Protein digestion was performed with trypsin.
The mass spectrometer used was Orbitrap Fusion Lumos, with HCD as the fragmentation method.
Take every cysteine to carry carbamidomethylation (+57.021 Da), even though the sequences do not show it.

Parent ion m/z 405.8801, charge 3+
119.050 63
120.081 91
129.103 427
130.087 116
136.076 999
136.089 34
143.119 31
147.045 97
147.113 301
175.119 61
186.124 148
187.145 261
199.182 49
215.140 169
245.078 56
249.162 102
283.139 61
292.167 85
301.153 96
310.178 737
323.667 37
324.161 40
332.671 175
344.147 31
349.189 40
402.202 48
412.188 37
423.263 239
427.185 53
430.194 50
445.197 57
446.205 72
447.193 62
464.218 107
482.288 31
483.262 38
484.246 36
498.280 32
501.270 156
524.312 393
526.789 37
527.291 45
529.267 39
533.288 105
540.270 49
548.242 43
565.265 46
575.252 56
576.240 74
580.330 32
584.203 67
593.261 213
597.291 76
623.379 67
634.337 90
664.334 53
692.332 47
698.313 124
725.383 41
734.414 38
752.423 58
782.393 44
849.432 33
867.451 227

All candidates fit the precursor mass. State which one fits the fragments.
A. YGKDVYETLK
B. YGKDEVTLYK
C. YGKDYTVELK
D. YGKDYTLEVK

Candidate B. The b and y ions that match come to 7 for A, 13 for B, 7 for C and 7 for D.

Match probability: 99%
Identified fragments:
mz,ion
147.113,y1
310.178,y2
423.263,y3
524.312,y4
623.379,y5
752.423,y6
867.451,y7
498.280,y8^2
526.789,y9^2
349.189,b3
464.218,b4
593.261,b5
692.332,b6
129.103,y1-18
130.087,y1-17
292.167,y2-18
734.414,y6-18
446.205,b4-18
447.193,b4-17
575.252,b5-18
565.265,a5
664.334,a6
186.124,internal GK
187.145,internal TL-28
215.140,internal TL
245.078,internal DE
301.153,internal GKD
344.147,internal DEV
430.194,internal GKDE
445.197,internal DEVT
136.076,immonium Y
527.291,y9^2 isotope